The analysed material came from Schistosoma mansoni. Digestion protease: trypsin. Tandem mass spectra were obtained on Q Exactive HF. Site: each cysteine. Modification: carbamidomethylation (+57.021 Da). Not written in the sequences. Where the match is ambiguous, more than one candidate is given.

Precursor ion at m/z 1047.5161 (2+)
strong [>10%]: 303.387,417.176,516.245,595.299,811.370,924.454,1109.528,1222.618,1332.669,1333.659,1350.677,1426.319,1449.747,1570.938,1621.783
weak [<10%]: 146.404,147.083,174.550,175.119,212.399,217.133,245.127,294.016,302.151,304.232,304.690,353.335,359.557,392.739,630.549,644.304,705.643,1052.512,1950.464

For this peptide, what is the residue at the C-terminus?
The residue is arginine (R).

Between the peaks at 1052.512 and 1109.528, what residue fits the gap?
Taking the difference yields 57.016, in agreement with glycine (G), residue mass 57.021.

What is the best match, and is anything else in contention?
DIPFGDVQLGQLSEWFSR
Certainty: 0.99
Could also be: nothing close

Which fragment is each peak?
1109.528 [y9] | 1222.618 [y10] | 1350.677 [y11] | 417.176 [PFGD internal] | 595.299 [y4] | 1449.747 [y12] | 811.370 [y6] | 1621.783 [y14] | 1333.659 [y11-NH3] | 1332.669 [y11-H2O] | 516.245 [LSEW internal] | 924.454 [y7] | 302.151 [PFG internal] | 175.119 [y1] | 1052.512 [y8] | 644.304 [PFGDVQ internal] | 245.127 [y2-NH3]

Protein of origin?
ATP synthase f chain, mitochondrial-related (G4LVE7), residues 29 to 46.

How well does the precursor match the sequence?
The calculated m/z comes out at 1047.5182, for an error of -2.0 ppm.